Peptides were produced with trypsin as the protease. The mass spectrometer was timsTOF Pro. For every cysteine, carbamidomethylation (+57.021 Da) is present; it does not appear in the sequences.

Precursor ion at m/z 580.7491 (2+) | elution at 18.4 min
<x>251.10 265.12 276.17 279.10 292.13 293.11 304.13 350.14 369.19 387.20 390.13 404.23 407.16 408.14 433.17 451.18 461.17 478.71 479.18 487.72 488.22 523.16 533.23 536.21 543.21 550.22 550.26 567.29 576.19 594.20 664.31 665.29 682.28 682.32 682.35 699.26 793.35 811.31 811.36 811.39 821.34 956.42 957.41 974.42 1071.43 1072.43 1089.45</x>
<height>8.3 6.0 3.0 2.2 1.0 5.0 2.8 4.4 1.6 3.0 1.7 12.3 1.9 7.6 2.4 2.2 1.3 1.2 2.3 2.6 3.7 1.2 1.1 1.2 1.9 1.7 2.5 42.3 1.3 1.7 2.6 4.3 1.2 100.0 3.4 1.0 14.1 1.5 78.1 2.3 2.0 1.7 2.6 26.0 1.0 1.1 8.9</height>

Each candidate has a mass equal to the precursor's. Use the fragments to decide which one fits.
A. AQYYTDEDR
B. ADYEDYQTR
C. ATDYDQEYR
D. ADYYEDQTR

B = ADYEDYQTR.

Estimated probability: 99%
Peaks accounted for: 251.10 int(DY-28), 265.12 int(YE-28), 276.17 y(2), 279.10 int(DY), 292.13 int(YQ), 293.11 int(YE), 350.14 b(3), 387.20 y(3)-17, 390.13 int(DYE-18), 404.23 y(3), 407.16 int(DYQ), 408.14 int(DYE), 451.18 a(4), 461.17 b(4)-18, 478.71 y(7)-18^2, 479.18 b(4), 487.72 y(7)^2, 550.26 y(4)-17, 567.29 y(4), 576.19 b(5)-18, 594.20 b(5), 664.31 y(5)-18, 665.29 y(5)-17, 682.32 y(5), 793.35 y(6)-18, 811.36 y(6), 956.42 y(7)-18, 957.41 y(7)-17, 974.42 y(7), 1071.43 y(8)-18, 1072.43 y(8)-17, 1089.45 y(8)